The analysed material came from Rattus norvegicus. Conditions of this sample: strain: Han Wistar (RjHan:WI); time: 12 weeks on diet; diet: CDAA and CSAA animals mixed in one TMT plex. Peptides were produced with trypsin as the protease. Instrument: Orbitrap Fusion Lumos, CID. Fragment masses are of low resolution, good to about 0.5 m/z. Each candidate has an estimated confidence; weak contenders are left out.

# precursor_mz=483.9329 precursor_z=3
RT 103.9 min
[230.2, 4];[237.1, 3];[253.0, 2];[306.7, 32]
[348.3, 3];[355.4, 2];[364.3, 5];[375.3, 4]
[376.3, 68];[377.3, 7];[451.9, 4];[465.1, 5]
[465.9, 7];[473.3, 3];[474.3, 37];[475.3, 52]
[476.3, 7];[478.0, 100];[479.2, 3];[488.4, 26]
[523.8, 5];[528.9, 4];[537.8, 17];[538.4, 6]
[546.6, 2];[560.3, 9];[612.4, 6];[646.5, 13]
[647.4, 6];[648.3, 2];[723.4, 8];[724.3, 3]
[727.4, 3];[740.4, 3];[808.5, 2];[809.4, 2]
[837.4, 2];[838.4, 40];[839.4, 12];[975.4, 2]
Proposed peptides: {"(tmt)-GSWYDHVK(tmt)": "99%"}
PTMs: a TMT 6/10/11-plex tag on the N-terminus and a TMT 6/10/11-plex tag on K8
Elemental formula: C62[13C]8H102N14[15N]2O17
Calculated mass: 1448.7818 Da
Error: -3.4 ppm
Explained intensity: 76%
Measured neutral mass: 1448.777 Da
Stretches of unproven order: G1-W3
Labelled peaks: 306.7 = y3++, 364.3 = y4++, 376.3 = y1+, 377.3 = y1+ isotope, 475.3 = y2+, 476.3 = y2+ isotope, 478.0 = precursor-H2O+++, 488.4 = b6++, 537.8 = b7++, 560.3 = b3+, 612.4 = y3+, 723.4 = b4+, 724.3 = b4+ isotope, 727.4 = y4+, 838.4 = b5+, 839.4 = b5+ isotope, 975.4 = b6+